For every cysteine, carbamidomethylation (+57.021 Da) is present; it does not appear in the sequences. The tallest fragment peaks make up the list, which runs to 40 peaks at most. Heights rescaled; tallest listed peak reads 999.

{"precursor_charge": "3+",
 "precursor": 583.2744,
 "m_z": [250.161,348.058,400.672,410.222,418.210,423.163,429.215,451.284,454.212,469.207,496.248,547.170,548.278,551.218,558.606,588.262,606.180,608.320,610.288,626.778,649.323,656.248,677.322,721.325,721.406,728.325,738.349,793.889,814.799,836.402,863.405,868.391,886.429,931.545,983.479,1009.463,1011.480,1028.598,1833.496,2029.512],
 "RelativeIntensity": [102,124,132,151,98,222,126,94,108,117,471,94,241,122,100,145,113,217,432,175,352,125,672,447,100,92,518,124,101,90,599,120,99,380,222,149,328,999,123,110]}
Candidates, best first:
1. YLRDEWFQNSYAR [99%]
Modifications: none | Formula: C80H110N22O23 | Calculated monoisotopic mass: 1746.8114 Da | Precursor error: -5.7 ppm | Backbone bonds with an ion: 6 of 12 | Protein: Tektin-4 (Tekt4, Q149S1) | Species: Mus musculus | Precursor neutral mass: 1746.801 Da
Peaks accounted for: 496.25 -> y4 | 548.28 -> b4 | 610.29 -> y5 | 626.78 -> b9^2 | 649.32 -> a5 | 677.32 -> b5 | 721.33 -> y6-17 | 738.35 -> y6 | 863.41 -> b6 | 868.39 -> y7-17

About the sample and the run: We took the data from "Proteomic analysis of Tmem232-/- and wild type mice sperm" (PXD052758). The sample originates from Mus musculus. Sperm lysed in 8 M urea with protease inhibitors, sonicated, BCA-quantified, trypsin-digested, TMT-labelled; UPLC coupled to timsTOF Pro; MaxQuant search against UniProt mouse. The sample: material: sperm from caudal epididymis; time: 8 weeks old; multiplexed genotypes: Tmem232 knockout and wild type. Proteins were digested with trypsin. Note that the instrument was timsTOF Pro. Note that fragments of known charge are reported as if singly charged.